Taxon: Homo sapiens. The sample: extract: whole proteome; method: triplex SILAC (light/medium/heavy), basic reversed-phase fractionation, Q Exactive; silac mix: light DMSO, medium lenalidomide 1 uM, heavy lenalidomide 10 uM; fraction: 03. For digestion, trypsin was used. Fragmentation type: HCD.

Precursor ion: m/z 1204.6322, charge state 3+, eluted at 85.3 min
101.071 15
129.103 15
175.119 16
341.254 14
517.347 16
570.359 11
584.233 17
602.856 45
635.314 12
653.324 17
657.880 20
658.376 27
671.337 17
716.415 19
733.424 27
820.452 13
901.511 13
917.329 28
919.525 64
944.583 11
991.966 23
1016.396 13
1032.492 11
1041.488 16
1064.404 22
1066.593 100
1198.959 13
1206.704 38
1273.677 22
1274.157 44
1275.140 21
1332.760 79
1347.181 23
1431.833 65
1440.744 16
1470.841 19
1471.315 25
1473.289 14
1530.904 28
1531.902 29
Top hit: KLVQTYSVFPNQDEMSDVVVQPYNSLLTLKR - 90%
Calculated mass: 3610.8705 Da | Precursor error: +1.2 ppm | Share of listed intensity explained: 69% | From protein: Tubulin gamma-1 chain (TUBG1, P23258) | Residues: 164-194
Peak annotations: 101.071 (Q immonium); 175.119 (y1); 341.254 (b3); 517.347 (y4); 570.359 (b5); 584.233 (int PNQDE); 602.856 (y10++); 657.880 (y11-H2O++); 658.376 (y11-NH3++); 716.415 (y12++); 733.424 (b6); 820.452 (b7); 901.511 (b8-H2O); 919.525 (b8); 944.583 (y8); 991.966 (b17++); 1032.492 (b18-H2O++); 1041.488 (b18++); 1066.593 (b9); 1198.959 (parent-NH3+++); 1332.760 (y11); 1347.181 (y23++); 1431.833 (y12); 1530.904 (y13); 1531.902 (y13 13C)